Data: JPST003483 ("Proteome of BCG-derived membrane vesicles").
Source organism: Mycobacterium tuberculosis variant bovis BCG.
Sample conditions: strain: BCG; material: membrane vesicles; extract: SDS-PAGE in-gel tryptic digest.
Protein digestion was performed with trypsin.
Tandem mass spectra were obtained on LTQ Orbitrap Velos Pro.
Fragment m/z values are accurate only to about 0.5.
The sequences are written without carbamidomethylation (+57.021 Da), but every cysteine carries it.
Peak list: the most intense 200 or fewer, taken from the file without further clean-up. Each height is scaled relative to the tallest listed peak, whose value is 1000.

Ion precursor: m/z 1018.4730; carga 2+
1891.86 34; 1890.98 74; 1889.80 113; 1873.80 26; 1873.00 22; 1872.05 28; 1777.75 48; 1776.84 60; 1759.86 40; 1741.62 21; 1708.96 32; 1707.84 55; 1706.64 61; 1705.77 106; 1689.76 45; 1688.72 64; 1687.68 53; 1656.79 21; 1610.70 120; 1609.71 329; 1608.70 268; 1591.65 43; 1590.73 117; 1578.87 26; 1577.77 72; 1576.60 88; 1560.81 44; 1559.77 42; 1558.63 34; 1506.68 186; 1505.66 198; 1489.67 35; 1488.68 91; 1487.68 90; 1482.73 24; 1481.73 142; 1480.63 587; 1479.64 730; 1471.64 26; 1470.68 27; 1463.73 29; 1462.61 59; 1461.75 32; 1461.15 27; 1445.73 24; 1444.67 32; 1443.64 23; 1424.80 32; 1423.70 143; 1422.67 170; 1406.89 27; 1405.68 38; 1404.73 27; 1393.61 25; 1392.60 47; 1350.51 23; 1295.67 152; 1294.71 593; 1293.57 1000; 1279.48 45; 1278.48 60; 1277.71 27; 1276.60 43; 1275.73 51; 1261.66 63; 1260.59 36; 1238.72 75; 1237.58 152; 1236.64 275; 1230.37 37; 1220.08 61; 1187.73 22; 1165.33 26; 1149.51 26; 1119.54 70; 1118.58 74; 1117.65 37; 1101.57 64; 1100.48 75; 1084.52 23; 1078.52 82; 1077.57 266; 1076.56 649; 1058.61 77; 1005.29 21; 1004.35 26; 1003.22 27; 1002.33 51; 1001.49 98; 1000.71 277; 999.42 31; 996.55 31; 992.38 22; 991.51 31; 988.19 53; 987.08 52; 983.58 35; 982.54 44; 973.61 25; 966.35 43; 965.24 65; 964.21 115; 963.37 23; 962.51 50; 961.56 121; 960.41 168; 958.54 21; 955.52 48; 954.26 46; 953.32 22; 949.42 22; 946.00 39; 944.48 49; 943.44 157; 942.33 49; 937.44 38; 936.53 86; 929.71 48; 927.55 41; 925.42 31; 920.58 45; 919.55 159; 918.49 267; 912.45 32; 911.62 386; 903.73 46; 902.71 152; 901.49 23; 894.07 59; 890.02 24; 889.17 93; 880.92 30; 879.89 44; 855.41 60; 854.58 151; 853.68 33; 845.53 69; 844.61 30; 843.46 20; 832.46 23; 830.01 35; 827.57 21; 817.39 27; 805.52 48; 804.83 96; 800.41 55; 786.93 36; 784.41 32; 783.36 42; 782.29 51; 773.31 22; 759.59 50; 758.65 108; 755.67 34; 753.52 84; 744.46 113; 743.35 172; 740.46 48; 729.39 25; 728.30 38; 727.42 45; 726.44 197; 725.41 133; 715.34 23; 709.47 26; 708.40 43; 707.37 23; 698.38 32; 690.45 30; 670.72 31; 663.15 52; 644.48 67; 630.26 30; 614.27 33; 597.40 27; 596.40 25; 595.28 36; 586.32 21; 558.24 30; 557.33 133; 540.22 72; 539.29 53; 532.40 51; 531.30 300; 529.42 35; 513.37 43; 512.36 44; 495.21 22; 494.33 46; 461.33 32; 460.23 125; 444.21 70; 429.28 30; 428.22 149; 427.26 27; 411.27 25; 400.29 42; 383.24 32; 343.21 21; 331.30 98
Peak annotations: y3 (331.30) | y4 (460.23) | y5 (531.30) | y6 (644.48) | y8 (918.49) | y10 (1076.56) | y11 (1236.64) | y12 (1293.57) | y13 (1422.67) | y14 (1479.64) | y15 (1608.70) | y15²⁺ (804.83) | y16²⁺ (854.58) | y17²⁺ (911.62) | b4 (428.22) | b5 (557.33) | b6 (614.27) | b7 (743.35) | b8 (800.41) | b9 (960.41) | b11 (1118.58) | b12 (1278.48) | b13 (1392.60) | b14 (1505.66) | b15 (1576.60) | b16 (1705.77) | b17 (1776.84) | b18 (1889.80) | y8-NH3 (901.49) | y14-NH3 (1462.61) | y15-H2O (1590.73) | b4-NH3 (411.27) | b5-H2O (539.29) | b5-NH3 (540.22) | b7-H2O (725.41) | b7-NH3 (726.44) | b8-H2O (782.29) | b9-NH3 (943.44) | b10-H2O (999.42) | b11-H2O (1100.48) | b12-H2O (1260.59) | b14-H2O (1487.68) | b14-NH3 (1488.68) | b15-H2O (1558.63) | b16-H2O (1687.68) | b16-NH3 (1688.72) | a4 (400.29) | a6 (586.32) | a7 (715.34) | b4 13C (429.28) | y4 13C (461.33) | y5 13C (532.40) | b5 13C (558.24) | b7-NH3 13C (727.42) | y8 13C (919.55) | b9-NH3 13C (944.48) | b9 13C (961.56) | y10 13C (1077.57) | b11-H2O 13C (1101.57) | y11 13C (1237.58) | b12 13C (1279.48) | y12 13C (1294.71) | b13 13C (1393.61) | y13 13C (1423.70) | y14-NH3 13C (1463.73) | y14 13C (1480.63) | b14-NH3 13C (1489.67) | b14 13C (1506.68) | b15 13C (1577.77) | y15 13C (1609.71) | b16 13C (1706.64) | b17 13C (1777.75) | b18 13C (1890.98)
Matches:
1) ITNVEGEGCGTCNIAEALK [0.99]
Modifications: only the fixed ones | Calculated monoisotopic mass: 2034.9350 Da | Intensity explained: 65% | Backbone bonds with an ion: 16 of 18 | Source protein: Penicillin-binding protein 1A (ponA1, P71707) | Protein positions: 520-538 | Organism: Mycobacterium tuberculosis | Observed mass: 2034.931 Da | Order not fixed by the main ion series: I1-T2, G10-T11